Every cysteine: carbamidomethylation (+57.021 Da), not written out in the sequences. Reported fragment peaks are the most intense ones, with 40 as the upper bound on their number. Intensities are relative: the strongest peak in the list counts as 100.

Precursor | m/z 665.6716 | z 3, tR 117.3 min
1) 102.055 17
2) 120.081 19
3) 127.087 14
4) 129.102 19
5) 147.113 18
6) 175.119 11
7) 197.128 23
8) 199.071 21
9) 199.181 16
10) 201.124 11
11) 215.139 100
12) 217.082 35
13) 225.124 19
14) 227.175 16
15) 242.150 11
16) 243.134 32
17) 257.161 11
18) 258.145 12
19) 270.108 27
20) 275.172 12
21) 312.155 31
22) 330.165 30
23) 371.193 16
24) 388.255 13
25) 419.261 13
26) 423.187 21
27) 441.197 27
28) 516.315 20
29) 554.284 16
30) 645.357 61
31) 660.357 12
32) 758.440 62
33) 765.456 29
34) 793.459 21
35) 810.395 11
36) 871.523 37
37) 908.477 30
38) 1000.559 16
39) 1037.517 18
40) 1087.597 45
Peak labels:
y1 +K: 147.113
y4 +GSK: 419.261
y8: 793.459
y9 +N[Deamidated]: 908.477
y10 +E: 1037.517
b3 +GPD: 270.108
y1-18: 129.102
a2: 127.087
immonium E: 102.055
immonium F: 120.081
Ranked matches:
* GPDFLVTEVEN[Deamidated]GGFLGSKK	0.90
Monoisotopic mass: 1993.9997 Da; Precursor error: -3.4 ppm; Explained intensity: 20%; Backbone bonds with an ion: 6 of 18; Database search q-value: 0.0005; From protein: Pyruvate kinase (PKM, A0A0B8S031); Observed mass: 1993.993 Da

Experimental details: Material from Sus scrofa domesticus was analysed. The proteins had been digested by trypsin. Recorded with HCD fragmentation (instrument: Q Exactive HF).